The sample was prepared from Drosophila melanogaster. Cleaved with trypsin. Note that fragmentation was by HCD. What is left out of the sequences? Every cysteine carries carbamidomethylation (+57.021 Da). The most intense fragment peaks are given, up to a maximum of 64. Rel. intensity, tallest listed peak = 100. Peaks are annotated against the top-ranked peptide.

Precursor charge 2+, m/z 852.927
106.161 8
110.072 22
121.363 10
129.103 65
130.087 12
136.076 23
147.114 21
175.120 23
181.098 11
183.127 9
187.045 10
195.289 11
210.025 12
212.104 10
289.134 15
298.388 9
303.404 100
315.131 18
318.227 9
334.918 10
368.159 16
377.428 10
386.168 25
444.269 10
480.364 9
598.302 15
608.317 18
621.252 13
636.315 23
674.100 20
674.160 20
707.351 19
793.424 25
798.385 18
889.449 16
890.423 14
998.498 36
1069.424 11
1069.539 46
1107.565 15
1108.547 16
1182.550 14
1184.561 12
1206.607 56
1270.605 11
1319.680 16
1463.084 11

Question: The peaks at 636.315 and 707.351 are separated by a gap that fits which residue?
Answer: The residue matching the gap of 71.036 is alanine (A), residue mass 71.037.

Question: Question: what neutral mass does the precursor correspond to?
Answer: With 1.00728 as the proton mass, (m/z − 1.00728) × 2 = 1703.839 Da.

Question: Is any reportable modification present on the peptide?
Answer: No, none to report.

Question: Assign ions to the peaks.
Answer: 147.114 -> y(1) +K, 598.302 -> y(4) +YCK, 798.385 -> y(6) +AE, 998.498 -> y(8) +TV, 1069.539 -> y(9) +A, 1206.607 -> y(10) +H, 1319.680 -> y(11) +I, 315.131 -> b(4), 386.168 -> b(5) +A, 636.315 -> b(7) +IH, 707.351 -> b(8) +A, 1270.605 -> b(13), 129.103 -> y(1)-H2O, 130.087 -> y(1)-NH3, 368.159 -> b(5)-H2O, 889.449 -> b(10)-H2O, 608.317 -> a(7), 289.134 -> CK internal, 110.072 -> immonium H, 136.076 -> immonium Y

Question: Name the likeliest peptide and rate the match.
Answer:
- ADGAAIHATVAEYCKK - 0.99